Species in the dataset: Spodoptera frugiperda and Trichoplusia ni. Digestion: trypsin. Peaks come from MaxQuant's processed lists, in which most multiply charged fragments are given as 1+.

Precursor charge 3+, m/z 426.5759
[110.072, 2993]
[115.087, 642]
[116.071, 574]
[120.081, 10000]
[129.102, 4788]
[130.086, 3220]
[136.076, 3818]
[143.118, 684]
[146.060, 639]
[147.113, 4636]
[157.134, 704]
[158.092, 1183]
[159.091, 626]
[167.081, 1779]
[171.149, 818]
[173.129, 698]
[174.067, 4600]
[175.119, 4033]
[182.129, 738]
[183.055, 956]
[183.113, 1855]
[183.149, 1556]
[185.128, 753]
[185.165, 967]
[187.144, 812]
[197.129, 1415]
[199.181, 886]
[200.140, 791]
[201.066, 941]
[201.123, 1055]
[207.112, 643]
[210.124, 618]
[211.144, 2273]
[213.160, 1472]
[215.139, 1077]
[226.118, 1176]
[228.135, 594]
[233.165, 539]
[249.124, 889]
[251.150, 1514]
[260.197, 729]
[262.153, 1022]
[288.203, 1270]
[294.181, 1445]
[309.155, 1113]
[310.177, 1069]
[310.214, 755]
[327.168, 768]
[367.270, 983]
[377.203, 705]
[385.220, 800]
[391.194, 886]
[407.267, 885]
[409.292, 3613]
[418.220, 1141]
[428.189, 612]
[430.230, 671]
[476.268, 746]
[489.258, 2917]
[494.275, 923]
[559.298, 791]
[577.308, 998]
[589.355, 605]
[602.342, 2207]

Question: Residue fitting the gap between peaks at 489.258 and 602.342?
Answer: The step is 113.084; leucine or isoleucine (L/I) has residue mass 113.084 and matches it.

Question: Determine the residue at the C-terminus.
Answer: Arginine (R)

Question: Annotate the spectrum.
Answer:
110.072 immonium H
158.092 y1-NH3+
159.091 immonium W
175.119 y1+
251.150 b2+
418.220 y3+
489.258 y4+
559.298 b5-H2O+
577.308 b5+
602.342 y5+

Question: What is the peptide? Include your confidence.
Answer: LHPQTVIAGWR
Estimated confidence: confident, 99%

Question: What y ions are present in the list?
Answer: y1, y3, y4 and y5.

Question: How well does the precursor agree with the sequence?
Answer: The calculated m/z comes out at 426.5753, for an error of +1.4 ppm.